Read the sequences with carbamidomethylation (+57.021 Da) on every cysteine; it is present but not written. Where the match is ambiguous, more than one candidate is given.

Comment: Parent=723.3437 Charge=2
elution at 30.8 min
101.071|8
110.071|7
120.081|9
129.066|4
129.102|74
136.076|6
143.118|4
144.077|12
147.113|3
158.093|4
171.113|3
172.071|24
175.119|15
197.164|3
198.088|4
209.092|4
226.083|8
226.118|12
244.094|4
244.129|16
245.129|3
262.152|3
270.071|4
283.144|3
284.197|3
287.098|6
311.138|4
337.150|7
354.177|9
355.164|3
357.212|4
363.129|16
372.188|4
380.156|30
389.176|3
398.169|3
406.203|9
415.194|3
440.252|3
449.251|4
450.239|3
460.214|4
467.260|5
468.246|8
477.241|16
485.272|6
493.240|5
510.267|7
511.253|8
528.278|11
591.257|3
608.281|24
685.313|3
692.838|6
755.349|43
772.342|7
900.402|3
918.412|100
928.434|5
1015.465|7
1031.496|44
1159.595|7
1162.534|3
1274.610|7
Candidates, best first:
1. [Carbamyl]-QDKIYFMAGSSR [99%]
Modifications: carbamylation on the N-terminus
Mass error: -2.8 ppm
Cleavages seen: 10 of 11
Taxon: Homo sapiens
Order not shown by the fragments: G9-S10
Peak labels: 175.119 -> y(1)+ | 262.152 -> y(2)+ | 406.203 -> y(4)+ | 477.241 -> y(5)+ | 608.281 -> y(6)+ | 755.349 -> y(7)+ | 918.412 -> y(8)+ | 1031.496 -> y(9)+ | 1159.595 -> y(10)+ | 1274.610 -> y(11)+ | 172.071 -> b(1)+ | 287.098 -> b(2)+ | 415.194 -> b(3)+ | 528.278 -> b(4)+ | 158.093 -> y(1)-NH3+ | 389.176 -> y(4)-NH3+ | 460.214 -> y(5)-NH3+ | 591.257 -> y(6)-NH3+ | 900.402 -> y(8)-H2O+ | 270.071 -> b(2)-NH3+ | 398.169 -> b(3)-NH3+ | 510.267 -> b(4)-H2O+ | 511.253 -> b(4)-NH3+ | 144.077 -> a(1)+ | 129.066 -> internal-AG | 244.129 -> internal-DK | 283.144 -> internal-YF-CO | 311.138 -> internal-YF | 357.212 -> internal-DKI | 101.071 -> imm. Q | 120.081 -> imm. F | 136.076 -> imm. Y

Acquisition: Species of origin: Homo sapiens. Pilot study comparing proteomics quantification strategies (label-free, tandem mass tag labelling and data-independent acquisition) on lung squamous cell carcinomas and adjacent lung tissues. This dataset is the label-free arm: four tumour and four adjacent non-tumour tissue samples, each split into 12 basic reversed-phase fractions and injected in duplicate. Recorded for this sample: material: lung tissue; clinical group: lung squamous cell carcinoma tumor; method: label-free LC-MS/MS, Q Exactive, basic reversed-phase fractionation; fraction: bRPLC fraction 06. Proteins were digested with trypsin. Note that fragmentation was by HCD.